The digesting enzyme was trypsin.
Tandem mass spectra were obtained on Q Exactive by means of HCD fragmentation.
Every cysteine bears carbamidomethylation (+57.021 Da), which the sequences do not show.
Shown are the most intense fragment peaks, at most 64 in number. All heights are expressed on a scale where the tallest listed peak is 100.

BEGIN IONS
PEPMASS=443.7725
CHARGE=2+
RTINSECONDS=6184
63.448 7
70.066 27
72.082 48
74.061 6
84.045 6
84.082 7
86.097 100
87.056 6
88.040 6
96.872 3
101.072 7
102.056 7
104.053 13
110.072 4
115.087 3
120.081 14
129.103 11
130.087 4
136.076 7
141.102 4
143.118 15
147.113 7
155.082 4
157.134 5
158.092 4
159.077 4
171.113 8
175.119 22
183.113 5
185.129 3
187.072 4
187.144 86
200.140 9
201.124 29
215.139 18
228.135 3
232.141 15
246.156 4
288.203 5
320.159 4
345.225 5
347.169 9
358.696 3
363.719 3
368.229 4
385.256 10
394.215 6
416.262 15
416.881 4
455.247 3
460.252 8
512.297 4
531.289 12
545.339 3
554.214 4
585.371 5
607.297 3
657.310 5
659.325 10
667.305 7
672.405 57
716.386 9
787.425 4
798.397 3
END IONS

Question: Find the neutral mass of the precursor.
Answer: M = (m/z − 1.00728) × 2 = 885.530 Da.

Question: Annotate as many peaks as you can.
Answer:
175.12,y1+ +R
288.20,y2+ +L
385.26,y3+ +P
585.37,y5+ +SI
672.41,y6+ +S
215.14,b2+ +TI
158.09,y1-NH3+
368.23,y3-NH3+
74.06,a1+
187.14,a2+
183.11,int. IS-H2O
201.12,int. IS
70.07,imm P
86.10,imm L/I

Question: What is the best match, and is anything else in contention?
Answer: TISSIPLR
P(correct): 95%
Also possible: none

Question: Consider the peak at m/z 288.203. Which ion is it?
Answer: m/z 288.203 corresponds to y2+, i.e. the last 2 residues (LR), charge 1+.

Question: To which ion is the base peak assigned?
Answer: mz=86.097; ion=imm L/I; description=the immonium ion of leucine or isoleucine